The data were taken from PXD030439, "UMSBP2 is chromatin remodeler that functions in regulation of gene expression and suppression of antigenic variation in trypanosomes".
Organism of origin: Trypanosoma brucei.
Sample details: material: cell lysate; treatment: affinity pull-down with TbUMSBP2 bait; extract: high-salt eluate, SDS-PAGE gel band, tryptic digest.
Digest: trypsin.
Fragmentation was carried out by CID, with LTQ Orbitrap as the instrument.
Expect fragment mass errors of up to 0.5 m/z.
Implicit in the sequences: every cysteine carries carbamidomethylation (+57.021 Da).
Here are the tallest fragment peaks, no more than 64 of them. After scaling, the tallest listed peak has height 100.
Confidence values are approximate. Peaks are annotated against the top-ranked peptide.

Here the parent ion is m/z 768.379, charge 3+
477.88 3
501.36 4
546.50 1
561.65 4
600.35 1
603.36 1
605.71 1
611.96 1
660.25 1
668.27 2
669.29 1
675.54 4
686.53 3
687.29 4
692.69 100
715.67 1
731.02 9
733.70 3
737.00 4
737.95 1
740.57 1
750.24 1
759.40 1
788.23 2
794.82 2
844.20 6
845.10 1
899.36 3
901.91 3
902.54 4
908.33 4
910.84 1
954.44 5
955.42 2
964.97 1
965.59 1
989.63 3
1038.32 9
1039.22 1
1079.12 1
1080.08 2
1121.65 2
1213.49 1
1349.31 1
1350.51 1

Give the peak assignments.
y5	501.36
y9	954.44
y9++	477.88
y12++ +LMH	668.27
y13++ +H	737.00
y15++ +VD	844.20
y16++ +Q	908.33
y17++ +Y	989.63
y18++ +P	1038.32
y18+++	692.69
y19+++ +D	731.02
b11++	675.54
b15++	901.91
y9 M+1	955.42

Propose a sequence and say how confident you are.
* IDPYQVDHLMHPNLEPGAEK [secure, 99%]

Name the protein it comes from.
Pyruvate, phosphate dikinase (Tb11.02.4150, Q385E1), residues 396 to 415.

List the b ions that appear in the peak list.
b11 and b15.

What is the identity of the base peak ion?
That's y18+++ at m/z 692.69, in other words the last 18 residues (PYQVDHLMHPNLEPGAEK), charge 3+.

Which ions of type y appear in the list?
y5, y9, y12, y13, y15, y16, y17, y18 and y19.